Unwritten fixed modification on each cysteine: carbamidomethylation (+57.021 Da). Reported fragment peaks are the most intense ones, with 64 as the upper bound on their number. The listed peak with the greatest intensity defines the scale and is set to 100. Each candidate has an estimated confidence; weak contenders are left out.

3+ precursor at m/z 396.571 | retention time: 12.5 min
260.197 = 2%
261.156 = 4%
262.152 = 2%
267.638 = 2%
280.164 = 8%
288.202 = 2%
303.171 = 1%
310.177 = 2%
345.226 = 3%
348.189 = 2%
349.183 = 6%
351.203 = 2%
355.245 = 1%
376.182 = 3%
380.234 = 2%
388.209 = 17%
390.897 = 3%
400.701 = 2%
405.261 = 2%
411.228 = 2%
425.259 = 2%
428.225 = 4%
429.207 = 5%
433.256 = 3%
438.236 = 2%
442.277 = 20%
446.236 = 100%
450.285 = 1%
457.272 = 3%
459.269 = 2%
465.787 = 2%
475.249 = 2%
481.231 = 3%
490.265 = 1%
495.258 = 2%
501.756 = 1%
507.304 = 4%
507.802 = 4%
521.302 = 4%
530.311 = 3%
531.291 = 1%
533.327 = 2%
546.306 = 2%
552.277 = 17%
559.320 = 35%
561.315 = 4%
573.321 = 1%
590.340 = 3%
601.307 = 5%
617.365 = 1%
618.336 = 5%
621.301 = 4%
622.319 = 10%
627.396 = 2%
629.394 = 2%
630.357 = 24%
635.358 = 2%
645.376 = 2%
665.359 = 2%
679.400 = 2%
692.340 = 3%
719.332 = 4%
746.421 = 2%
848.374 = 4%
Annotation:
* 288.20 = y2
* 345.23 = y3
* 442.28 = y4
* 627.40 = y6
* 433.26 = b3
* 561.32 = b4
* 618.34 = b5
* 746.42 = b6
* 507.30 = b9^2
* 425.26 = y4-NH3
* 601.31 = b5-NH3
* 405.26 = a3
* 590.34 = a5
* 390.90 = precursor-NH3^3
* 507.80 = b9^2 13C
Putative peptide: RYLQGKPGIR [0.90]
Modifications: none
Calculated monoisotopic mass: 1186.6935 Da
Intensity explained: 17%
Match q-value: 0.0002
Residues the ladder does not order: R1-L3
Likely interfering peptide: QLGGSGFK (2+), giving y3 351.20, y4 438.24, y5 495.26, y6 552.28, y7 665.36

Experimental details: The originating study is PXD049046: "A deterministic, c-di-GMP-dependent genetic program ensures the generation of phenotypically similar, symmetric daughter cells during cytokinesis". The sample is from Myxococcus xanthus. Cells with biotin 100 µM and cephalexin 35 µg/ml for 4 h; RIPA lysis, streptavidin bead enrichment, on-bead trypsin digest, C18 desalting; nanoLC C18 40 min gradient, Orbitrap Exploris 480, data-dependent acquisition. Sample conditions: material: cells; treatment: biotin 100 µM and cephalexin 35 µg/ml; time: 4 h; medium: 1% CTT liquid medium; extract: streptavidin enrichment of biotinylated proteins, on-bead tryptic digest. Digestion enzyme: trypsin. Tandem mass spectra were obtained on Orbitrap Exploris 480 by means of HCD fragmentation.